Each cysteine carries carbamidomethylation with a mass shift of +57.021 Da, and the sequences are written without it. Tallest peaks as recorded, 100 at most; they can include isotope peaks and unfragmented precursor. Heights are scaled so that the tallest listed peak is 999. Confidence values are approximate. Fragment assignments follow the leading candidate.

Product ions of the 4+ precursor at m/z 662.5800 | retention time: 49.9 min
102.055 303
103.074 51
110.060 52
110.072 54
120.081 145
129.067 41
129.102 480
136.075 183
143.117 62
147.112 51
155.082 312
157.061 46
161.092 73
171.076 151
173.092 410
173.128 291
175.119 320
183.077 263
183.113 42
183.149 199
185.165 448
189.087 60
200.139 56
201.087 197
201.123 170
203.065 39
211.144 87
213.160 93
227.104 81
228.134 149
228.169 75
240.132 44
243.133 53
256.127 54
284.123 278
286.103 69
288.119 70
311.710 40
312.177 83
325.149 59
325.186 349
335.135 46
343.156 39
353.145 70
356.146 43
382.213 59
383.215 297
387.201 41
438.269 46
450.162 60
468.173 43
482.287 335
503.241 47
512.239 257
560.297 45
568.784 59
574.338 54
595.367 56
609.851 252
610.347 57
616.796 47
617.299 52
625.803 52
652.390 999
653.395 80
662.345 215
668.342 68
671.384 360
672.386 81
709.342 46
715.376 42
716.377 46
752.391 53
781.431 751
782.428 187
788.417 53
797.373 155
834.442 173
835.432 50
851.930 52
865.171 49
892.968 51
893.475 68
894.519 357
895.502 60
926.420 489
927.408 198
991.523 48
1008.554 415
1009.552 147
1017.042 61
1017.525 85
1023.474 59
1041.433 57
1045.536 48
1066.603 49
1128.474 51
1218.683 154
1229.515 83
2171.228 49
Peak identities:
mz,ion
175.119,y1 +R
312.177,y2 +H
383.215,y3 +A
482.287,y4 +V
595.367,y5 +L
652.390,y6 +G
781.431,y7 +E
894.519,y8 +L
1008.554,y9 +N
1218.683,y11 +PL
609.851,y11(2+)
851.930,y15(2+)
715.376,y19(3+)
201.087,b2 +EA
382.213,y7-H2O(2+)
991.523,y9-NH3
183.077,b2-H2O
284.123,b3-H2O
927.408,b9-H2O
102.055,a1
173.092,a2
161.092,internal TS-CO
171.076,internal TS-H2O
183.149,internal PL-CO
185.165,internal LV-CO
189.087,internal TS
200.139,internal LN-CO
203.065,internal SD
211.144,internal PL
213.160,internal LV
227.104,internal PE
228.134,internal LN
243.133,internal LE
325.186,internal PLN
356.146,internal PEE
438.269,internal PLNL
110.072,immonium H
610.347,y11(2+) 13C
653.395,y6 13C
782.428,y7 13C
1009.552,y9 13C
Leading candidate: EATSDPSRTPEEEPLNLEGLVAHR - 99%
Molecular formula: C111H179N33O42 | Backbone bonds with an ion: 13 of 23 | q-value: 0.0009 | Protein match: Tensin-1 (TNS1, Q9HBL0) | Taxon: Homo sapiens

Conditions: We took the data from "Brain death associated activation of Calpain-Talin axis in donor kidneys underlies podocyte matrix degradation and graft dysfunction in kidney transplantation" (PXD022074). Origin (species): Homo sapiens. Sample conditions: run type: fraction series; material: kidney cortex biopsy, pooled; fraction: gel slice 06. Proteolysis: trypsin. Instrument | Q Exactive HF.